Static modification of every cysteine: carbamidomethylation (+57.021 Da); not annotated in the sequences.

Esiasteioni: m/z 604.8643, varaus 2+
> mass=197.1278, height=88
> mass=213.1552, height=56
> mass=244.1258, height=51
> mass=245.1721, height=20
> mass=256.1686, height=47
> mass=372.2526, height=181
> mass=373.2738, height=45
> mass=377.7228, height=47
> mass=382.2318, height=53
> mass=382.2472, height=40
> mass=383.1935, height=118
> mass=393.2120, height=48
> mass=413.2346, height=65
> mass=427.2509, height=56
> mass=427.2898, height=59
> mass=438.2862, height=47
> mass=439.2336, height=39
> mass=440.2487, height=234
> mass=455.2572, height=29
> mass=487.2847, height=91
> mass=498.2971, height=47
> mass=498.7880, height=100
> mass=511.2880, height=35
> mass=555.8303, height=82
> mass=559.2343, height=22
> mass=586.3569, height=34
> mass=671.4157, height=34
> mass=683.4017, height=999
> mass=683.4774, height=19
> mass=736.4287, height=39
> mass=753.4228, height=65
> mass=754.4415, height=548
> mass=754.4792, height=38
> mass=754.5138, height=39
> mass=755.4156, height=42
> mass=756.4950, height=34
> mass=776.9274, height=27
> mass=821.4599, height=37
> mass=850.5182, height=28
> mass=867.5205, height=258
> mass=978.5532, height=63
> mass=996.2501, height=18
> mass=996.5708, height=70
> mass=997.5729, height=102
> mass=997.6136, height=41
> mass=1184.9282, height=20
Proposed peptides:
  VLEIAPVDKPK (confidence 99%)
Mods: none; Chemical formula: C56H97N13O16; Theoretical neutral mass: 1207.7176 Da; Precursor error: -3.0 ppm; Backbone bonds with an ion: 7 of 10; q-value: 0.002; Source protein: Tyrosine-protein phosphatase non-receptor type (ptpn6, A0A8C9YVH6); Order not fixed by the main ion series: V1-L2, K9-K11
Labelled peaks:
- 372.2526: y_3
- 487.2847: y_4
- 586.3569: y_5
- 683.4017: y_6
- 754.4415: y_7
- 377.7228: y_7++
- 867.5205: y_8
- 996.5708: y_9
- 498.7880: y_9++
- 213.1552: b_2
- 736.4287: y_7-H2O
- 850.5182: y_8-NH3
- 978.5532: y_9-H2O
- 197.1278: internal PV
- 244.1258: internal DK
- 383.1935: internal APVD
- 427.2509: internal LEIA
- 440.2487: internal PVDK

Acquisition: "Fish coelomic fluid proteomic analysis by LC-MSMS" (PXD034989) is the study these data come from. Enzymatic digestion was performed using trypsin. Data acquired on timsTOF Pro.